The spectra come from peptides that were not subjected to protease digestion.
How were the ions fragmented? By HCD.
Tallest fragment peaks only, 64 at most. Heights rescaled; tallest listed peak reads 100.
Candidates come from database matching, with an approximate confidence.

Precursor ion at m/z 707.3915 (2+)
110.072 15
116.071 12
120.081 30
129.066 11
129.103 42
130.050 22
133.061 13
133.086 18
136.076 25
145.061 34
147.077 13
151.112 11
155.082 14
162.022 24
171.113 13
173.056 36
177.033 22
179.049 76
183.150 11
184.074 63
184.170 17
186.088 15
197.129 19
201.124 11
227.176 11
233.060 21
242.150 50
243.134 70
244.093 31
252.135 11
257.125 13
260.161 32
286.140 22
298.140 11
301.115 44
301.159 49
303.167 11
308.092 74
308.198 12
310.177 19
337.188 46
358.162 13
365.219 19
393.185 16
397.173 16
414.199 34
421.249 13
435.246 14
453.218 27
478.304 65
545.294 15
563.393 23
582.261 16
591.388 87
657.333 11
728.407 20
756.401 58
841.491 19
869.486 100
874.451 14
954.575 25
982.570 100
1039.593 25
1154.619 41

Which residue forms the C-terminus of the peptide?
L/I (leucine or isoleucine).

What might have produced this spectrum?
SGVERQVLLGDQI (99%)

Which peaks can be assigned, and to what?
y2 260.16 | y5 545.29 | b2 145.06 | b6 657.33 | b7 756.40 | b8 869.49 | b8++ 435.25 | b9 982.57 | b10 1039.59 | b11 1154.62 | y2-H2O 242.15 | y2-NH3 243.13 | y3-NH3 358.16 | y4-H2O 414.20 | a7 728.41 | a8 841.49 | a9 954.58 | internal GVE 286.14 | internal GDQ 301.12

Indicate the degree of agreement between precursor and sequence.
Expected m/z 707.3884; deviation +4.3 ppm.

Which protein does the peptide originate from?
Proteasome subunit beta type-6 (Psmb6, Q60692), residues 215 to 227.